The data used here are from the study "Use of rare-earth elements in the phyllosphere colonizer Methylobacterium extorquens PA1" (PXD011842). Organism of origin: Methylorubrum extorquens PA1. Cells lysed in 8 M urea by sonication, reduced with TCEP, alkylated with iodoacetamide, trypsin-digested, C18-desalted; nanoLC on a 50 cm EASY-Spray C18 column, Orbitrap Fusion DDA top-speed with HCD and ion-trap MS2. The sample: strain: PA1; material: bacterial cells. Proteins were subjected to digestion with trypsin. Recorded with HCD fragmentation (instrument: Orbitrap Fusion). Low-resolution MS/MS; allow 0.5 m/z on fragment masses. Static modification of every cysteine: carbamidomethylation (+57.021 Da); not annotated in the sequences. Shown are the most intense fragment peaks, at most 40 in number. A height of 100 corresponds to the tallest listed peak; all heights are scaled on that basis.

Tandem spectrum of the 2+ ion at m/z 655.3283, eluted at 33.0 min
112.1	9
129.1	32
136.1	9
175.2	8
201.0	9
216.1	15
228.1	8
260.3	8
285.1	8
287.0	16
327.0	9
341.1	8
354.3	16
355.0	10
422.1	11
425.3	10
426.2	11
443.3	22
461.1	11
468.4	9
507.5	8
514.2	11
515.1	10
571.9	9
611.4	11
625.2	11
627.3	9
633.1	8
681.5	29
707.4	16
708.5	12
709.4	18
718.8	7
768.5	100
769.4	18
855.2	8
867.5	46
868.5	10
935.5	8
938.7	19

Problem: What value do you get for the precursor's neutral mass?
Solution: The value is 1308.642 Da, the product of (m/z − 1.00728) and 2.

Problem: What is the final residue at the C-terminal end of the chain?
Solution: R = arginine.

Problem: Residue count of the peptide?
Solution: Its length is 14 residues.

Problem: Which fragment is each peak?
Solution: 175.2: y1 +R, 681.5: y7, 768.5: y8 +S, 867.5: y9 +V, 938.7: y10 +A, 443.3: b5, 354.3: b4-H2O, 425.3: b5-H2O, 611.4: b7-H2O, 129.1: a2, 136.1: imm. Y, 769.4: y8+i, 868.5: y9+i

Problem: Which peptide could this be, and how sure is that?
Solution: {"GVTNAVSGYAGGTR": "near certain, 99%"}